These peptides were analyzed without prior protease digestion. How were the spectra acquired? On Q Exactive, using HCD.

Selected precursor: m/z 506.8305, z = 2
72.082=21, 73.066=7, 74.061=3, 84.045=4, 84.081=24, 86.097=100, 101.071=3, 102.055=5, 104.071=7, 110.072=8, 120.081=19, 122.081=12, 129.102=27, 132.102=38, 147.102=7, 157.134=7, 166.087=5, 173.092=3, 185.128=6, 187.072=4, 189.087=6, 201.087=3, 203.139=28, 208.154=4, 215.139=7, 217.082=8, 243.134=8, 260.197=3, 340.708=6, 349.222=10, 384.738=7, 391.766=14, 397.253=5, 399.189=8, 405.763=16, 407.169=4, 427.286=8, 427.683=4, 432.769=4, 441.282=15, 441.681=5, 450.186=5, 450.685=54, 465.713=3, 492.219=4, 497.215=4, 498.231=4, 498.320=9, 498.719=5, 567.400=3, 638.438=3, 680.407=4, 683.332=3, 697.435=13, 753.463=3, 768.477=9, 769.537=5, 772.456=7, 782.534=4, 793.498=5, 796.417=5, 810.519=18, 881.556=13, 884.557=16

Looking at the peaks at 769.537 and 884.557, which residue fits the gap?
The gap comes to 115.020. The residue that fits is aspartate (D), residue mass 115.027.

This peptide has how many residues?
Its length is 9 residues.

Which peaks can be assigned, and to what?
[(132.102, "y1+"), (203.139, "y2+"), (769.537, "y7+"), (884.557, "y8+"), (697.435, "b6+"), (349.222, "b6++"), (810.519, "b7+"), (405.763, "b7++"), (881.556, "b8+"), (441.282, "b8++"), (185.128, "y2-H2O+"), (680.407, "b6-NH3+"), (340.708, "b6-NH3++"), (793.498, "b7-NH3+"), (397.253, "b7-NH3++"), (432.769, "b8-NH3++"), (498.320, "p-NH3++"), (84.081, "imm. K-NH3"), (86.097, "imm. L/I")]

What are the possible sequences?
KDLRLAIAL 0.99

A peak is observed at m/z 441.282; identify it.
The ion b8++ accounts for m/z 441.282: the first 8 residues (KDLRLAIA), charge 2+.

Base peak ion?
The peak at m/z 86.097 belongs to imm. L/I, i.e. the immonium ion of leucine or isoleucine.

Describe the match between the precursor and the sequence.
The mass error is +2.3 ppm, as the calculated m/z is 506.8293.